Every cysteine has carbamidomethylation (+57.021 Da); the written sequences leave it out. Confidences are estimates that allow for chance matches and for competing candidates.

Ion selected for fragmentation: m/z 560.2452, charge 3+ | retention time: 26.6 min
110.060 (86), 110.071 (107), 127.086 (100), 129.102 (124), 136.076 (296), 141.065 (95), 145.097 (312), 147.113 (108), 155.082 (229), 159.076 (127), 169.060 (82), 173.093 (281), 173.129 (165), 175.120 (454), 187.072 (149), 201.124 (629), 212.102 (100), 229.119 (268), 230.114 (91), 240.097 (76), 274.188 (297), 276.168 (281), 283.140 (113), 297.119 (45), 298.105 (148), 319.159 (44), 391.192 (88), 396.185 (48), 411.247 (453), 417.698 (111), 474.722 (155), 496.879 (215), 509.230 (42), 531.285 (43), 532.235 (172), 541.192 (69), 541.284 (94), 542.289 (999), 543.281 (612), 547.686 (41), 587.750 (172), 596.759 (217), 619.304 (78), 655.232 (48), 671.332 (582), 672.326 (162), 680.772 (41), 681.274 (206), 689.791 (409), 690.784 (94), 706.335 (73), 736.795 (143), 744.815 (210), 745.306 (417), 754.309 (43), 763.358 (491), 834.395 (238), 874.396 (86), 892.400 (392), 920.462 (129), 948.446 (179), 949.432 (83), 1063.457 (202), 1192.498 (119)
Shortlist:
1. ATQGEQ(+0.98)DNYEMHVR (99%)
Precursor error: +5.0 ppm | Order not shown by the fragments: A1-T2, G4-E5
Fragment matches:
110.071	imm(H)
136.076	imm(Y)
145.097	a2+
155.082	b2-H2O+
159.076	int(GE-CO)
169.060	int(GE-H2O)
173.093	b2+
175.120	y1+
187.072	int(GE)
212.102	int(TQ-H2O)
230.114	int(TQ)
274.188	y2+
283.140	b3-H2O+
411.247	y3+
417.698	y6++
474.722	y7++
532.235	y8++
542.289	y4+
587.750	y9-H2O++
596.759	y9++
671.332	y5+
681.274	y11-NH3++
689.791	y11++
744.815	y12-H2O++
745.306	y12-NH3++
834.395	y6+
948.446	y7+
1063.457	y8+
1192.498	y9+

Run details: Species of origin: Homo sapiens. The protease used was trypsin. Peptides were fragmented with HCD.